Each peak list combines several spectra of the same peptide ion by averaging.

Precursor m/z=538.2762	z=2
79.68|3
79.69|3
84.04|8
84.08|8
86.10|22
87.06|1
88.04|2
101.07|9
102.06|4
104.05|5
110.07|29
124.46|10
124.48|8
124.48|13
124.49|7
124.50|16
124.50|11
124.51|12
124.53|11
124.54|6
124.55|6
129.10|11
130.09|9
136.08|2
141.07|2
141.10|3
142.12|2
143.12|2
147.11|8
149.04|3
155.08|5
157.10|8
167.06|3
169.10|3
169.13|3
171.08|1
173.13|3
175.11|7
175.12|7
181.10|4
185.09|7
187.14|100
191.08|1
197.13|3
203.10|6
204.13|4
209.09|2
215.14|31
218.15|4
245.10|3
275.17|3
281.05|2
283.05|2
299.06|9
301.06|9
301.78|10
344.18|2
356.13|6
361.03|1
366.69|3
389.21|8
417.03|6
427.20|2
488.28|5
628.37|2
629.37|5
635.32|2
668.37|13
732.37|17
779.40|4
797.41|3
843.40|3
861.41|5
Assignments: 84.04 (imm E-H2O); 84.08 (imm K-NH3); 86.10 (imm L/I); 87.06 (imm N); 102.06 (imm E); 104.05 (imm M); 129.10 (y1-H2O+); 130.09 (y1-NH3+); 147.11 (y1+); 187.14 (a2+); 197.13 (b2-H2O+); 204.13 (y2+); 215.14 (b2+); 245.10 (internal PM[+15.9949]); 275.17 (y3+); 344.18 (b3+); 366.69 (y7++); 389.21 (y4+); 488.28 (y5+); 635.32 (y6+); 668.37 (y7-CH4SO+); 732.37 (y7+); 797.41 (y8-CH4SO+); 843.40 (y8-H2O+); 861.41 (y8+)
Ranking:
1. TIEPM[+15.9949]VNAGK (secure)
Formula: C45H78N12O16S
Calculated mass: 1074.5379 Da
Bonds covered: 8 of 9
Source protein: Methionine aminopeptidase (map, P0AE18)
Taxon: Escherichia coli
Order not shown by the fragments: T1-I2

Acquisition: The sample material stems from Escherichia coli. Which fragmentation method? HCD.